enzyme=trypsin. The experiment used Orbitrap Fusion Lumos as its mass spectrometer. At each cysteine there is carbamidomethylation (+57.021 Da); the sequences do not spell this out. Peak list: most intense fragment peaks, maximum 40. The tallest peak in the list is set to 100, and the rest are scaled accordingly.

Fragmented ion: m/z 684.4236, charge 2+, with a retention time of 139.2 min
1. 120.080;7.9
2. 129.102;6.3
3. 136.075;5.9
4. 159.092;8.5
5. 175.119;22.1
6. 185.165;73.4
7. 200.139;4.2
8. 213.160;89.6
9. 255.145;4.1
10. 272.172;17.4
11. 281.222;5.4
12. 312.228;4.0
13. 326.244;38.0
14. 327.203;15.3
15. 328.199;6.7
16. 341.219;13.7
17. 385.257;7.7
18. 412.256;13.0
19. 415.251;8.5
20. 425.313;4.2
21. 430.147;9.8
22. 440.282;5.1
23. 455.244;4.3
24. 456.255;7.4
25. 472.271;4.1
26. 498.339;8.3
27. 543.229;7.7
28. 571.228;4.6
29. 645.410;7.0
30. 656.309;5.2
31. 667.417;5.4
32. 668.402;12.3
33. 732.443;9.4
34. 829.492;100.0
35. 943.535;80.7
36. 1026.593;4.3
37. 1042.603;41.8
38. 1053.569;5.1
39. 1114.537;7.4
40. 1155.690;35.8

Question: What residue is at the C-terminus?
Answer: Arginine, symbol R.

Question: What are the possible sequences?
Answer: LVLVNPSFLLPR 0.99

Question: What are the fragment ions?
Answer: 175.119 (y1), 272.172 (y2), 385.257 (y3), 498.339 (y4), 645.410 (y5), 732.443 (y6), 829.492 (y7), 415.251 (y7 2+), 943.535 (y8), 472.271 (y8 2+), 1042.603 (y9), 1155.690 (y10), 213.160 (b2), 326.244 (b3), 425.313 (b4), 255.145 (y2-NH3), 185.165 (a2), 312.228 (int. VLV), 327.203 (int. LVN), 120.080 (immonium F)

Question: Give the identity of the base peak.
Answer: You are looking at y7 at m/z 829.492, which corresponds to the last 7 residues (PSFLLPR), charge 1+.

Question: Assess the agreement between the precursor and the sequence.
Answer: The calculated m/z is 684.4241, so the error is -0.7 ppm.

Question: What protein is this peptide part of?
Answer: Cullin-associated NEDD8-dissociated protein 2 (CAND2, O75155), residues 963 to 974.

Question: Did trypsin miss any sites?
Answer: None.